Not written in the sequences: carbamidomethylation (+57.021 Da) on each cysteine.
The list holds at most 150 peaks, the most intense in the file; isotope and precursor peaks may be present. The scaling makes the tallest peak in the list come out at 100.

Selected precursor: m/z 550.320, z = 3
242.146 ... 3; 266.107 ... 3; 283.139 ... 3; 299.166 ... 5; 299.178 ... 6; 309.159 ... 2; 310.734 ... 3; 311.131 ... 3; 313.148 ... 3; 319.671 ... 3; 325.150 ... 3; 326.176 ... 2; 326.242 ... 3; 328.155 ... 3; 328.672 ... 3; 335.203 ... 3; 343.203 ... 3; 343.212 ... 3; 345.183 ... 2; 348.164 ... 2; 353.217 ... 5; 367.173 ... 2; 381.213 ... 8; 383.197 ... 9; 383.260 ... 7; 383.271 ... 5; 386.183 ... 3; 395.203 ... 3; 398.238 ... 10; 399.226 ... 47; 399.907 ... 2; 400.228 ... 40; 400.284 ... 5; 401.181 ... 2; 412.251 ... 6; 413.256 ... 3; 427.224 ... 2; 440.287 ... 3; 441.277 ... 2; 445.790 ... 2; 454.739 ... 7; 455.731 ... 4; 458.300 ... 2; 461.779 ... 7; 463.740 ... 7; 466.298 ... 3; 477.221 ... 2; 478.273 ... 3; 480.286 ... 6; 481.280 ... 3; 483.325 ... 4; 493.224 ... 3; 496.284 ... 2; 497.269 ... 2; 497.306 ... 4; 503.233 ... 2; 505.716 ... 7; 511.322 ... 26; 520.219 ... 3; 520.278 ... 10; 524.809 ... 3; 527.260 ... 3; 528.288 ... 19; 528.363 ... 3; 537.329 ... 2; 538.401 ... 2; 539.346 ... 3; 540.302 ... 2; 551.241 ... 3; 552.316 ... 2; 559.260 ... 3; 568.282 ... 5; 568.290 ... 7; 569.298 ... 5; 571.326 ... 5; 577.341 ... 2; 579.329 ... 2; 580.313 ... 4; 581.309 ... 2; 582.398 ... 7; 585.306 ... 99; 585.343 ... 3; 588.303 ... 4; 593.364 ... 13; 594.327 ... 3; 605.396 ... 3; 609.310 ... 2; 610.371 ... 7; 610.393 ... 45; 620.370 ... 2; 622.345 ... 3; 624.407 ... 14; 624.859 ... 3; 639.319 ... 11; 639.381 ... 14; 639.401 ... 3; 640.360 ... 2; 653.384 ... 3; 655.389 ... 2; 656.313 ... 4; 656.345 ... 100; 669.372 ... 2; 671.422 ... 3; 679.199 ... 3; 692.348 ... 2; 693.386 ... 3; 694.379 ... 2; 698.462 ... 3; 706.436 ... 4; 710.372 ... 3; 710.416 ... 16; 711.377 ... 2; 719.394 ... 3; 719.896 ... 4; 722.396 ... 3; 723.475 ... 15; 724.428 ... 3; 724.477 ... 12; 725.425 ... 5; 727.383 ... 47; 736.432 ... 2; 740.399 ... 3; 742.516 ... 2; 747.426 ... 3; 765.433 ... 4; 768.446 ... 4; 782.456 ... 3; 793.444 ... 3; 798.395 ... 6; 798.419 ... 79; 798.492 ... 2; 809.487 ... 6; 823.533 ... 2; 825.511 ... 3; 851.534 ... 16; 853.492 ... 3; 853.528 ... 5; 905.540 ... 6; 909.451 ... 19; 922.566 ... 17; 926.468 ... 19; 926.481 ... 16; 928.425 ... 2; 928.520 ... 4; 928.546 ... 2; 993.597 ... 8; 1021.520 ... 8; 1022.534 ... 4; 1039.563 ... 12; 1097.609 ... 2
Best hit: VILGQVLQAAAGQGPAR [almost certain]
PTMs: none; Explained intensity: 56%; Bonds covered: 11 of 16; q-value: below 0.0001; Protein match: Acetyl-CoA acetyltransferase (CCNA_00544, A0A0H3C5Q0); Residues: 51-67; Measured neutral mass: 1647.938 Da; Order not shown by the fragments: V1-L3, Q13-G14, P15-R17
Fragment annotation: 283.139 [QGP internal], 326.176 [y_3-NH3], 326.242 [b_3], 328.672 [y_7++], 343.212 [y_3], 383.197 [y_4-NH3], 383.260 [b_4], 398.238 [LGQV internal], 412.251 [ILGQ internal], 413.256 [ILGQ internal 13C], 463.740 [y_10++], 483.325 [a_5], 511.322 [b_5], 520.278 [y_11++], 528.288 [y_5], 568.282 [y_6-NH3], 582.398 [a_6], 585.306 [y_6], 593.364 [b_6-NH3], 610.393 [b_6], 639.319 [y_7-NH3], 656.345 [y_7], 706.436 [b_7-NH3], 710.372 [y_15-NH3++], 723.475 [b_7], 724.477 [b_7 13C], 727.383 [y_8], 798.419 [y_9], 823.533 [a_8], 851.534 [b_8], 905.540 [b_9-NH3], 909.451 [y_10-NH3], 922.566 [b_9], 926.481 [y_10], 993.597 [b_10], 1039.563 [y_11]

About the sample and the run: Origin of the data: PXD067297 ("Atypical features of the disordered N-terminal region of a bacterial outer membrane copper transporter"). Sample: Caulobacter vibrioides NA1000. Digestion: trypsin. Acquisition instrument: timsTOF Pro.